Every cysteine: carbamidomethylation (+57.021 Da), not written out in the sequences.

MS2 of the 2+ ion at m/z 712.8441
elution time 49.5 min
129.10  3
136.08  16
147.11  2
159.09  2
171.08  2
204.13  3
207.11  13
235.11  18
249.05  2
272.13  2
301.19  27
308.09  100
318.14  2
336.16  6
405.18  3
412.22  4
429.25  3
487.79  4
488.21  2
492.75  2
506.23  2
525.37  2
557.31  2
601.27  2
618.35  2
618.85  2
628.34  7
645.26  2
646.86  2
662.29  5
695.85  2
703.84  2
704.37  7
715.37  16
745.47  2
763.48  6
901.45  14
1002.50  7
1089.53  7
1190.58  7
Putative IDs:
- YATSTWSAQQPGK - 99%
Molecular formula: C63H93N17O21
Mass error: +0.3 ppm
Bonds covered: 11 of 12
Neutral mass: 1423.674 Da
Order not fixed by the main ion series: Y1-A2
Ion assignments:
ion	m/z
y1-18	129.10
imm(Y)	136.08
y1	147.11
imm(W)	159.09
y2	204.13
a2	207.11
b2	235.11
y3	301.19
b3-18	318.14
b3	336.16
b4-18	405.18
y4-17	412.22
y4	429.25
y9-18^2+	492.75
b5-18	506.23
y5	557.31
y6	628.34
parent-18^2+	703.84
y7	715.37
y8	901.45
y9	1002.50
y10	1089.53
y11	1190.58

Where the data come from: The sample: organism: Ixodes scapularis; material: saliva. Enzymatic digestion was performed using trypsin. MS instrument: Q Exactive.